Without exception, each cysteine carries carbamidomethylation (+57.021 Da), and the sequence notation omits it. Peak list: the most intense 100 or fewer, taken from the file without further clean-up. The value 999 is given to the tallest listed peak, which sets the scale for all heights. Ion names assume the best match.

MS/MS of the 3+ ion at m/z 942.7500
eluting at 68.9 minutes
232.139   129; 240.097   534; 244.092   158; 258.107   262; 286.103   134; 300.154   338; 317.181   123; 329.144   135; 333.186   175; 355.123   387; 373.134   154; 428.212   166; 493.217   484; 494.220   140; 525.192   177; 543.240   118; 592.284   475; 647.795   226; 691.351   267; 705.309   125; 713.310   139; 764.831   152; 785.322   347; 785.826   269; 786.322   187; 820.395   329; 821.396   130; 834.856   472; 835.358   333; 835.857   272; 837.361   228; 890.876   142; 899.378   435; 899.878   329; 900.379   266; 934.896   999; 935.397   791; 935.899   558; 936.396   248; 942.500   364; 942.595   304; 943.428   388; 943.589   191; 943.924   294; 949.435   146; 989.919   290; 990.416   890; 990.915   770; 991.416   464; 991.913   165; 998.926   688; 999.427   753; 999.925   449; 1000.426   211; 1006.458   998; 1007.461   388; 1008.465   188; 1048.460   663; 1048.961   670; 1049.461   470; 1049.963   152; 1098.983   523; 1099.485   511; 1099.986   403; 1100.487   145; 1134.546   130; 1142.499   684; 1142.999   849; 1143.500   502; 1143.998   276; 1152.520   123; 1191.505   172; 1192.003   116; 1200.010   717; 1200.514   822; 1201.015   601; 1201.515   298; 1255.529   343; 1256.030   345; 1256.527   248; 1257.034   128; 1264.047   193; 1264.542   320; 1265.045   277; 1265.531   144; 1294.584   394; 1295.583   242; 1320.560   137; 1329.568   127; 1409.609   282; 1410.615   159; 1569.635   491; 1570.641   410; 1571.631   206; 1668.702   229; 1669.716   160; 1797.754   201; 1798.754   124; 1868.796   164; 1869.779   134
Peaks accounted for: 232.139: y2, 240.097: EQ-H2O internal, 244.092: QD internal, 258.107: EQ internal, 300.154: b3, 329.144: QAE internal, 333.186: y3, 355.123: EQD-H2O internal, 373.134: EQD internal, 428.212: b4, 493.217: y4, 494.220: y4 13C, 543.240: b5, 592.284: y5, 647.795: y11++, 691.351: y6, 705.309: y12++, 713.310: b7-H2O, 785.322: y13++, 785.826: y13++ 13C, 786.322: y13++ 13C2, 820.395: y7, 821.396: y7 13C, 834.856: y14++, 835.358: y14++ 13C, 835.857: y14++ 13C2, 899.378: y15++, 899.878: y15++ 13C, 900.379: y15++ 13C2, 934.896: y16++, 935.397: y16++ 13C, 935.899: y16++ 13C2, 936.396: y16++ 13C3, 949.435: y8, 989.919: y17-H2O++, 990.416: y17-NH3++, 990.915: y17-NH3++ 13C, 991.416: y17-NH3++ 13C2, 991.913: y17-NH3++ 13C3, 998.926: y17++, 999.427: y17++ 13C, 999.925: y17++ 13C2, 1000.426: y17++ 13C3, 1006.458: y9, 1007.461: y9 13C, 1008.465: y9 13C2, 1048.460: y18++, 1048.961: y18++ 13C, 1049.461: y18++ 13C2, 1049.963: y18++ 13C3, 1098.983: y19++, 1099.485: y19++ 13C, 1099.986: y19++ 13C2, 1100.487: y19++ 13C3, 1134.546: y10, 1142.499: y20++, 1142.999: y20++ 13C, 1143.500: y20++ 13C2, 1143.998: y20++ 13C3, 1191.505: y21-NH3++, 1192.003: y21-NH3++ 13C, 1200.010: y21++, 1200.514: y21++ 13C, 1201.015: y21++ 13C2, 1201.515: y21++ 13C3, 1255.529: y22-NH3++, 1256.030: y22-NH3++ 13C, 1256.527: y22-NH3++ 13C2, 1257.034: y22-NH3++ 13C3, 1264.047: y22++, 1264.542: y22++ 13C, 1265.045: y22++ 13C2, 1294.584: y11, 1295.583: y11 13C, 1409.609: y12, 1410.615: y12 13C, 1569.635: y13, 1570.641: y13 13C, 1571.631: y13 13C2, 1668.702: y14, 1669.716: y14 13C, 1797.754: y15, 1798.754: y15 13C, 1868.796: y16
Ranking:
1. GLEQDSTVQAEVCDCKGEEVVCTGR - 99%
Elemental formula: C111H184N34O46S3 | Error: +0.6 ppm | Matched intensity: 91% | Species: Sparus aurata | Order not shown by the fragments: G1-E3, G24-R25

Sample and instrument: Organism(s): Sparus aurata. Sample conditions: material: skin mucus; treatment: hypoxia. Proteins were subjected to digestion with trypsin. Instrument | Q Exactive.